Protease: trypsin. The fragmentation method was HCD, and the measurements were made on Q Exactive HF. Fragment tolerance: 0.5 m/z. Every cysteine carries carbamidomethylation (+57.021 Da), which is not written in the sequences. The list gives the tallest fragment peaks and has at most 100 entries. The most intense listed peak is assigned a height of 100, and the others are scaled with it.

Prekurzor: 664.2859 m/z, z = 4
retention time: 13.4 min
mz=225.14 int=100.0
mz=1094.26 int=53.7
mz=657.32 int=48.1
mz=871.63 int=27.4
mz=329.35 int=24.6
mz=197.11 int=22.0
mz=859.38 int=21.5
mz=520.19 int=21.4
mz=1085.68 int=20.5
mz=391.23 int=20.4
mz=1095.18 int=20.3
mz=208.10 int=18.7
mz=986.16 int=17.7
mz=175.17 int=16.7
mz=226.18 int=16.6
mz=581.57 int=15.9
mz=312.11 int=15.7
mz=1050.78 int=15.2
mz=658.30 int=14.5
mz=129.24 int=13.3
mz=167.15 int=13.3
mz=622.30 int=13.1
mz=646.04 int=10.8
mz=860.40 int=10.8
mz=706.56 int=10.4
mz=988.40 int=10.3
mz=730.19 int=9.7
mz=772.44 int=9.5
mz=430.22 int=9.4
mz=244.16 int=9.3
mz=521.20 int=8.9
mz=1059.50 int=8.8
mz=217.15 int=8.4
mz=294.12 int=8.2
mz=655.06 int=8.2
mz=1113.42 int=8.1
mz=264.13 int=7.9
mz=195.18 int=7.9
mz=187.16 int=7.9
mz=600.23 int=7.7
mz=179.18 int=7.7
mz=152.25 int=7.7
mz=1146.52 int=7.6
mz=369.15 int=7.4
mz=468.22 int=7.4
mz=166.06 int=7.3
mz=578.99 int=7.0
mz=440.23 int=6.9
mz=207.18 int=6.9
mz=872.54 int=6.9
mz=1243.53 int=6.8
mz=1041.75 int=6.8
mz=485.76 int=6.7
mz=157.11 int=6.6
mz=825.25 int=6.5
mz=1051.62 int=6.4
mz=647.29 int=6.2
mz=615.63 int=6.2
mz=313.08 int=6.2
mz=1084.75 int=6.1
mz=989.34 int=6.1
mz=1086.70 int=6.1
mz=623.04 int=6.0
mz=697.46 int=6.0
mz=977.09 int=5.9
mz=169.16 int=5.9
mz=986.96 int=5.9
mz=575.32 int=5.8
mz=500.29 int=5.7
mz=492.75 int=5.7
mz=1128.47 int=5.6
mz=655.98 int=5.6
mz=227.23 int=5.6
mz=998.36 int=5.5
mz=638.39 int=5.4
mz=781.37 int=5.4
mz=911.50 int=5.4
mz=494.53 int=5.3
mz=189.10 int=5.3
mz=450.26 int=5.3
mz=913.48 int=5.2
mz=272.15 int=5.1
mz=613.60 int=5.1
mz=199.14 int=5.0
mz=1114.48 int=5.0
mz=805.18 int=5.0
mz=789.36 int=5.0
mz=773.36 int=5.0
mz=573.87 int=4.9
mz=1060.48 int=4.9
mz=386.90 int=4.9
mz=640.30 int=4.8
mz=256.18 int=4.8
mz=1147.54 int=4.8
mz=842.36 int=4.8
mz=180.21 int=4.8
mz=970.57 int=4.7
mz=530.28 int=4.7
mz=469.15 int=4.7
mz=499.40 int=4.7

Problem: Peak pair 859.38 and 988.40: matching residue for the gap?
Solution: The separation is 129.02, consistent with glutamate (E) at residue mass 129.04.

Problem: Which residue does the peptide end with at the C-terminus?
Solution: R (arginine).

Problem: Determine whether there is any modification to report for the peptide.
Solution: The answer is no.

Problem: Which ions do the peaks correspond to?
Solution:
b2	225.14
y20(2+)	1094.26
y5	657.32
y16(2+)	871.63
y5(2+)	329.35
a2	197.11
y7	859.38
y4	520.19
y3	391.23
y18(2+)	986.16
y1	175.17
y16(3+)	581.57
b3	312.11
y19(2+)	1050.78
y5 iso1	658.30
y7 iso1	860.40
b14(2+)	706.56
y8	988.40
y6	772.44
y7(2+)	430.22
y4 iso1	521.20
y9	1059.50
b3-18	294.12
y10	1146.52
b4	369.15
b5	468.22
y11	1243.53
y8 iso1	989.34
b8-17	781.37
b5-18	450.26
b9	913.48
y6 iso1	773.36
y9 iso1	1060.48
y5-17	640.30
y10 iso1	1147.54
y7-17	842.36
y9(2+)	530.28

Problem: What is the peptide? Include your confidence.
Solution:
1) SHSGVSENDSRPASPSAESDHESER (confidence 99%)

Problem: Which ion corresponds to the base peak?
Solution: The m/z 225.14 peak is b2, meaning the first 2 residues (SH), charge 1+.

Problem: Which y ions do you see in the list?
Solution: y1, y3, y4, y5, y6, y7, y8, y9, y10, y11, y16, y18, y19 and y20.

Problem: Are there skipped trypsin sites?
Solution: Count: 0.